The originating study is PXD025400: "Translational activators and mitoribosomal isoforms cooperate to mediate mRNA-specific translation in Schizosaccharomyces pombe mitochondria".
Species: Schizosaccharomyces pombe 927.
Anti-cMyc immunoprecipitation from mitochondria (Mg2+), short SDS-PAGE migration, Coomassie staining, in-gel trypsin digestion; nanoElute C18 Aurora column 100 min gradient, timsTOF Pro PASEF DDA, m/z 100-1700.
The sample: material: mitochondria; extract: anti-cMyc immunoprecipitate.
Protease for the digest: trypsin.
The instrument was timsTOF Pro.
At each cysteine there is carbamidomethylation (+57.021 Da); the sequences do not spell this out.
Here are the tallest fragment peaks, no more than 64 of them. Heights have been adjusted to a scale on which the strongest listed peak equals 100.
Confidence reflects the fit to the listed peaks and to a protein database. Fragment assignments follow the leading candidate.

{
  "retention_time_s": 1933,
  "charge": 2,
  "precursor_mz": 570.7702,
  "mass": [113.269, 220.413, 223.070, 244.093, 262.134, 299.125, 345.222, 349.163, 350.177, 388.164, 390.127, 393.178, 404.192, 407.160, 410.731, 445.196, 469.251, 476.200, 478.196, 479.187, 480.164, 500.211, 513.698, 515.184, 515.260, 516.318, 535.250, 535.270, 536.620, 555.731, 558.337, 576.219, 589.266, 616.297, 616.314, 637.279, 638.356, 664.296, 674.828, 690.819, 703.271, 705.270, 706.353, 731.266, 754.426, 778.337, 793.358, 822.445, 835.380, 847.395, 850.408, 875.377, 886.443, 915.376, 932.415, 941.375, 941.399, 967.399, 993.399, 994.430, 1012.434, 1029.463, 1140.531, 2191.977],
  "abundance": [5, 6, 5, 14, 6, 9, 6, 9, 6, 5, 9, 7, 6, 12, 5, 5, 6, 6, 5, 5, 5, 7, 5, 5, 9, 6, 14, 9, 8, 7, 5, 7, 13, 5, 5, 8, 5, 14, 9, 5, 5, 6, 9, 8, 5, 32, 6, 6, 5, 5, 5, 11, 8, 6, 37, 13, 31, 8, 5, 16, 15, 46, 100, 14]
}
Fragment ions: y4 535.25, y5 664.30, y6 778.34, y7 941.40, y8 1012.43, b8 994.43, b5-NH3 589.27, p 1140.53
Best candidate: KAYNEWSDK
Assignment confidence: 0.99
PTMs: none
Elemental formula: C51H73N13O17
Calculated mass: 1139.5247 Da
Intensity explained: 34%
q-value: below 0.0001
Residues the ladder does not order: W6-D8